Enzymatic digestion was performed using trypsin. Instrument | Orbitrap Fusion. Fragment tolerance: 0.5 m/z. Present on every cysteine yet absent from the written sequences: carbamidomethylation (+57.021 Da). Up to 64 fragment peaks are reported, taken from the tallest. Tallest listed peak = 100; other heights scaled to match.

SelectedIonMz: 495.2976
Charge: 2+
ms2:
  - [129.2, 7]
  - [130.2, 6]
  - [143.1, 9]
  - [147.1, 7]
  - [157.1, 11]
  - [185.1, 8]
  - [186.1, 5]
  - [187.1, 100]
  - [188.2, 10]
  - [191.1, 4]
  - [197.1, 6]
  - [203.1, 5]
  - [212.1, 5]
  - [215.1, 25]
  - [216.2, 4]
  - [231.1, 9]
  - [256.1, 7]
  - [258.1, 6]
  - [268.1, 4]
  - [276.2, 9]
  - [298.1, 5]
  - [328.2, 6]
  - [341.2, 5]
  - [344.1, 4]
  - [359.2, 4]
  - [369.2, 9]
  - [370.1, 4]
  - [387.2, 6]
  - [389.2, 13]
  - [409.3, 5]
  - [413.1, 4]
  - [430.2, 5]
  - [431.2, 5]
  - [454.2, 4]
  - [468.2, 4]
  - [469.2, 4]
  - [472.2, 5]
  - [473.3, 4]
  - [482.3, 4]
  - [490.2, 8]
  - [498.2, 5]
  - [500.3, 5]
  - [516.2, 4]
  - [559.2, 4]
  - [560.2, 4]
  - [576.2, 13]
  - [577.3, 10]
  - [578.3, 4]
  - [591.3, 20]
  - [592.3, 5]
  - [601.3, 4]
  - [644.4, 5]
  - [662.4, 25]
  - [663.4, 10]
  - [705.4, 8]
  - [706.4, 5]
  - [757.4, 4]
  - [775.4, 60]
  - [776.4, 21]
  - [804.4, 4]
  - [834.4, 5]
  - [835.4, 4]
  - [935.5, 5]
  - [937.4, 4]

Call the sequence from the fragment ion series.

From precursor m/z 495.2976 and charge 2+, the neutral mass comes to 988.581 Da.

y series, C-terminal end first, starting from the mass of water plus a proton (19.018):
y1 147.1: +128.1 = K/Q
y2 276.2: +129.1 = E
y3 389.2: +113.0 = L/I
y4 490.2: +101.0 = T
y5 591.3: +101.1 = T
y6 662.4: +71.1 = A
y7 775.4: +113.0 = L/I
Gap between the last y ion and the whole peptide (MH+): 214.2 = possibly D + V, or L/I + T

Take a proton (1.007) as the start and read the b series from the N-terminus:
b2 215.1: +214.1 = possibly D + V, or L/I + T
b3 328.2: +113.1 = L/I
b5 500.3: +172.1 = possibly A + T, or D + G
b6 601.3: +101.0 = T
Remainder from the last b ion to MH+ minus water: 370.3 = an unread stretch

These steps get as far as <214.1>LATTLE(K/Q), leaving the gaps open. Each L may be isoleucine.

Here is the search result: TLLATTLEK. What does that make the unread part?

214.1 Da is TL, whose residues add up to 214.132.
Whole peptide: calculated 988.580 Da, measured 988.581.

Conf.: high, 99%
Peak assignments:
ion	m/z
y1-H2O	129.2
y1	147.1
a2	187.1
b2-H2O	197.1
b2	215.1
y2-H2O	258.1
y2	276.2
b3	328.2
y3	389.2
b5-H2O	482.3
y4	490.2
b5	500.3
y5	591.3
y5+i	592.3
b6	601.3
y6-H2O	644.4
y6	662.4
y6+i	663.4
y7-H2O	757.4
y7	775.4
y7+i	776.4